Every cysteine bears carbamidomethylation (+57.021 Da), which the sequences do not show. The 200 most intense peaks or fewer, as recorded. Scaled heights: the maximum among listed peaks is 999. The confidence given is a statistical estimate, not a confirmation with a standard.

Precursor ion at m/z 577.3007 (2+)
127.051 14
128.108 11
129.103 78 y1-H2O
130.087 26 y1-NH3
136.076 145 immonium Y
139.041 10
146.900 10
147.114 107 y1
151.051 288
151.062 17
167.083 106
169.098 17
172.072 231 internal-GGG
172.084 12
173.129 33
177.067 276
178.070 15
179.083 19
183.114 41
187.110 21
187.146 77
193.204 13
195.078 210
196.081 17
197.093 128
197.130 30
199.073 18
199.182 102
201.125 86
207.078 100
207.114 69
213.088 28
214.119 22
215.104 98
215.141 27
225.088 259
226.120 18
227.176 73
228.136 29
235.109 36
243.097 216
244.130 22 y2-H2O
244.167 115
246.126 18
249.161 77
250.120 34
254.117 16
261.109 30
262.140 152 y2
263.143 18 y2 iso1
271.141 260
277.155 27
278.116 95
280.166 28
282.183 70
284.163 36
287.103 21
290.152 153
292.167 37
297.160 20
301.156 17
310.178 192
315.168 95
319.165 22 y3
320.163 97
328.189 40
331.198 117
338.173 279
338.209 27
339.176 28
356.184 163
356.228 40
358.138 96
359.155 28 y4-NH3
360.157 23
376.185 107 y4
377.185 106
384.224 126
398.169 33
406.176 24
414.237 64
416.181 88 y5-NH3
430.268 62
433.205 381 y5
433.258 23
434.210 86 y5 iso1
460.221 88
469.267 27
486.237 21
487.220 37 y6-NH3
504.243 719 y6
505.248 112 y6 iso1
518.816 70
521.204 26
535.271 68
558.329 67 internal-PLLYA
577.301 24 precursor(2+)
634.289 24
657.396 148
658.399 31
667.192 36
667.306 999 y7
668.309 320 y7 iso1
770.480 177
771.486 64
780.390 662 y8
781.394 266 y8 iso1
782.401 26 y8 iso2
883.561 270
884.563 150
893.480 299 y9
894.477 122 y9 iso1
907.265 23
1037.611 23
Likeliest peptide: YPLLYAGGGN(+0.98)K (99%)
Mass error: +4.6 ppm
Intensity explained: 44%
Backbone bonds with an ion: 9 of 10
Neutral mass: 1152.587 Da
Order not fixed by the main ion series: Y1-P2

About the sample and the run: The material is from Homo sapiens. The data were collected using HCD fragmentation.